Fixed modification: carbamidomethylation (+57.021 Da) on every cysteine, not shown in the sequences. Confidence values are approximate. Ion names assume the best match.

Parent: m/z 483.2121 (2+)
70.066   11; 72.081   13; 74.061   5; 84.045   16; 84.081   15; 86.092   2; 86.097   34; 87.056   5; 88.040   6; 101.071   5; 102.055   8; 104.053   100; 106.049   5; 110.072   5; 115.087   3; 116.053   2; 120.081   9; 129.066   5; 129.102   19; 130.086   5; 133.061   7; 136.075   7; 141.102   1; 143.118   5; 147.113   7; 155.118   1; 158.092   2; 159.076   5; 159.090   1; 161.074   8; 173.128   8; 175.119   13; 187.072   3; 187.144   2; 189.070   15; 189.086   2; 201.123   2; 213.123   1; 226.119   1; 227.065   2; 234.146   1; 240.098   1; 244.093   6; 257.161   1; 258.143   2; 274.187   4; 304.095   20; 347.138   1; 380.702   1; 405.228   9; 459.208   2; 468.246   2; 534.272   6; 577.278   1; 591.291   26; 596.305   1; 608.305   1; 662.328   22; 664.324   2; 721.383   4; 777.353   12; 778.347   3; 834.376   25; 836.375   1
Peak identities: 72.08 = immonium V, 84.05 = immonium E-H2O, 88.04 = immonium D, 101.07 = int AG-CO, 102.06 = immonium E, 104.05 = immonium M, 129.07 = int AG, 158.09 = y1-NH3, 159.08 = int DA-CO, 161.07 = a2, 175.12 = y1, 187.07 = int DA, 189.07 = b2, 244.09 = int GDA, 257.16 = y2-NH3, 274.19 = y2, 304.10 = b3, 405.23 = y3, 534.27 = y4, 591.29 = y5, 662.33 = y6, 777.35 = y7, 834.38 = y8
Possible sequences:
1) MGDAGEMVR (prob. 99%)
Formula: C37H64N12O14S2
Precursor error: -1.0 ppm
Backbone bonds with an ion: 8 of 8
Neutral mass: 964.410 Da

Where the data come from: The sample was prepared from Homo sapiens. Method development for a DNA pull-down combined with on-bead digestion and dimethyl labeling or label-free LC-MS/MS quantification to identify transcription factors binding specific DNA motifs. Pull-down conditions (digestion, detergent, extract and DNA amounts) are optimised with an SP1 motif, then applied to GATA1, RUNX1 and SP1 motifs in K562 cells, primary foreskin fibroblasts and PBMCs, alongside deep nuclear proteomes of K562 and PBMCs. Sample conditions: material: peripheral blood mononuclear cell nuclear extract; treatment: none (nuclear proteome); extract: nuclear extract, FASP digest; method: label-free, UPS2 spike-in. Method used for fragmentation: HCD.